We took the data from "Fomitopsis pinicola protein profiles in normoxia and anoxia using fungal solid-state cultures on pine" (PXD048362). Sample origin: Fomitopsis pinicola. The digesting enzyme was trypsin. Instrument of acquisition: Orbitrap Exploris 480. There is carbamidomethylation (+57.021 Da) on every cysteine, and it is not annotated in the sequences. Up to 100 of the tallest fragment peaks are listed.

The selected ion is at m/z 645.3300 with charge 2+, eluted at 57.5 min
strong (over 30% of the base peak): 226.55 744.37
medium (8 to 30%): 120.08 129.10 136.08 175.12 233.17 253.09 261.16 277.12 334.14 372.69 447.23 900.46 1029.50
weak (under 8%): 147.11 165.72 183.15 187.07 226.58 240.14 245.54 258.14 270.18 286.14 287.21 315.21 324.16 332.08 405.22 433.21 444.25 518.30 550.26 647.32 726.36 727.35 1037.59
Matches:
  LFEGVPPPYDR - 0.99
Formula: C61H88N14O17; Calculated monoisotopic mass: 1288.6452 Da; Error: +0.2 ppm; Explained intensity: 66%
Interpreted peaks: 175.12 [y1], 550.26 [y4], 647.32 [y5], 324.16 [y5²⁺], 744.37 [y6], 372.69 [y6²⁺], 900.46 [y8], 1029.50 [y9], 261.16 [b2], 447.23 [b4], 726.36 [y6-H2O], 233.17 [a2], 187.07 [int(EG)], 277.12 [int(FE)], 286.14 [int(EGV)], 334.14 [int(FEG)], 433.21 [int(FEGV)], 120.08 [immonium F], 136.08 [immonium Y]